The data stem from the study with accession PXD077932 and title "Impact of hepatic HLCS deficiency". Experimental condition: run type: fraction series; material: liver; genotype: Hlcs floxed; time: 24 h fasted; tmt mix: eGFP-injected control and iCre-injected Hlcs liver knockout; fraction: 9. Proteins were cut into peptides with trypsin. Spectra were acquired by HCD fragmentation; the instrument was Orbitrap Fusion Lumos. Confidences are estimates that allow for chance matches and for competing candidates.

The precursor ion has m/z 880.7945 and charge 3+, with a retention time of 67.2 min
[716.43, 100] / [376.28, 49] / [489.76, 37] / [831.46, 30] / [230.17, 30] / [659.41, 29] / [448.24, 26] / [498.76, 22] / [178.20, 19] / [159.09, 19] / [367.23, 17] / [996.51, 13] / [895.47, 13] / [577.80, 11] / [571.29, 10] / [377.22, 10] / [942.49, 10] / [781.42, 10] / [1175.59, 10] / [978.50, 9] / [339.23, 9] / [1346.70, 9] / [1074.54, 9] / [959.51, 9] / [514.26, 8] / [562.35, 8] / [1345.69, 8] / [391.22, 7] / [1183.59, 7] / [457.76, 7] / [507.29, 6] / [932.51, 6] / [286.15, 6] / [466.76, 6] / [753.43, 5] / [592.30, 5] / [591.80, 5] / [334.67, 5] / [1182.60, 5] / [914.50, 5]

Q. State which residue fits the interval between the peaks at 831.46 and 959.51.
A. The gap comes to 128.05. The residue that fits is glutamine (Q), residue mass 128.06.

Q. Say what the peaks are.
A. 376.28 -> y1, 562.35 -> y2, 659.41 -> y3, 716.43 -> y4, 831.46 -> y5, 959.51 -> y6, 1074.54 -> y7, 1175.59 -> y8, 1345.69 -> y10, 367.23 -> b1, 514.26 -> b2, 571.29 -> b3, 286.15 -> b3^2, 334.67 -> b4^2, 781.42 -> b5, 391.22 -> b5^2, 895.47 -> b6, 448.24 -> b6^2, 996.51 -> b7, 498.76 -> b7^2, 1182.60 -> b8, 591.80 -> b8^2, 942.49 -> y6-NH3, 507.29 -> b3-CH4SO, 932.51 -> b7-CH4SO, 978.50 -> b7-H2O, 489.76 -> b7-H2O^2, 339.23 -> a1, 753.43 -> a5, 159.09 -> imm(W), 230.17 -> cleaved tag, 592.30 -> b8^2 iso1, 1183.59 -> b8 iso1, 1346.70 -> y10 iso1

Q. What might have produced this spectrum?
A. (tmt)-HM(ox)GPLNTWIGLTDQN(deam)GPWK(tmt) 99%